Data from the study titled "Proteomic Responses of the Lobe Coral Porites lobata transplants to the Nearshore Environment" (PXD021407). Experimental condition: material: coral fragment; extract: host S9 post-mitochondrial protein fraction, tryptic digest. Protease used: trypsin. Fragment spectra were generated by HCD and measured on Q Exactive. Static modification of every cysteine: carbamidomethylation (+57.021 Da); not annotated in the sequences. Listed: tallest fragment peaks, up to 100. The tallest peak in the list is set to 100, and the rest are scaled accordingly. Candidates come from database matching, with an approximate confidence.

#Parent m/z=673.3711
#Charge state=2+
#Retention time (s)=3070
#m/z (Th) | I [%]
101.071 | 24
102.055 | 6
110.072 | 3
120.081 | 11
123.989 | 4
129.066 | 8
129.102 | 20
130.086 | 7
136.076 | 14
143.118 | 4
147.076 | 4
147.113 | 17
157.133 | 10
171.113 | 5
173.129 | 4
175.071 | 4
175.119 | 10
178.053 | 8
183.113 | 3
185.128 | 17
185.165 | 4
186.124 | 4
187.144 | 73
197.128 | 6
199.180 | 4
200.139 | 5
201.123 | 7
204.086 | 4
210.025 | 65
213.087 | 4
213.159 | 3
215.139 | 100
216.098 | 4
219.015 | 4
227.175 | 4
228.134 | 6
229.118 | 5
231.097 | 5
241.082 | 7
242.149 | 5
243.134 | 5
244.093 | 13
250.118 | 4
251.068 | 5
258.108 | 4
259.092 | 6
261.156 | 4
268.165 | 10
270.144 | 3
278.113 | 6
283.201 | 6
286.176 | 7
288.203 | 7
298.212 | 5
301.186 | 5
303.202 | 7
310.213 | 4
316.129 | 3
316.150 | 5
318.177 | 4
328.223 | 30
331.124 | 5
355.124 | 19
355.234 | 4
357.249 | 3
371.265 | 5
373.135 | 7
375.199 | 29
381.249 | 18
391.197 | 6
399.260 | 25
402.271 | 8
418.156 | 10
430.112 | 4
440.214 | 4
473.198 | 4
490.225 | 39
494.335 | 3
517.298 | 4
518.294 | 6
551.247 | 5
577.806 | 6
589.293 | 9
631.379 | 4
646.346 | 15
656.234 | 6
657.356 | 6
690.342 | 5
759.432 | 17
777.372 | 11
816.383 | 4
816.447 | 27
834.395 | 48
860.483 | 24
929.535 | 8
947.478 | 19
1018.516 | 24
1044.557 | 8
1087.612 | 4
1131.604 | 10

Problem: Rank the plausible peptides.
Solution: TLIALGSTVN[Deamidated]GGNK (prob. 99%)

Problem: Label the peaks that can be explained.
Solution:
- 129.102: y1-H2O+
- 130.086: y1-NH3+
- 143.118: int(LG-CO)
- 147.113: y1+
- 157.133: int(IA-CO)
- 171.113: int(LG)
- 173.129: int(TV-CO)
- 183.113: int(TV-H2O)
- 185.128: int(IA)
- 187.144: a2+
- 197.128: b2-H2O+
- 199.180: int(LI-CO)
- 201.123: int(TV)
- 215.139: b2+
- 227.175: int(LI)
- 242.149: int(ALG)
- 261.156: y2+
- 298.212: int(LIA)
- 310.213: b3-H2O+
- 316.150: int(TVN[Deamidated])
- 318.177: y3+
- 328.223: b3+
- 355.234: int(IALG)
- 371.265: a4+
- 375.199: y4+
- 381.249: b4-H2O+
- 399.260: b4+
- 473.198: y5-NH3+
- 490.225: y5+
- 494.335: b5-H2O+
- 589.293: y6+
- 690.342: y7+
- 777.372: y8+
- 816.383: y9-H2O+
- 834.395: y9+
- 947.478: y10+
- 1018.516: y11+
- 1131.604: y12+

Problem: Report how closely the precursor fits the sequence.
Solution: Using the theoretical m/z of 673.3697, one obtains an error of +2.0 ppm.

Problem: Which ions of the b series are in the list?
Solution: b2, b3 and b4.

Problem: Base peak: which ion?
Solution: The ion at m/z 215.139 is b2+, corresponding to the first 2 residues (TL), charge 1+.

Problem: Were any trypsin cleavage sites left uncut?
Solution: No missed cleavages.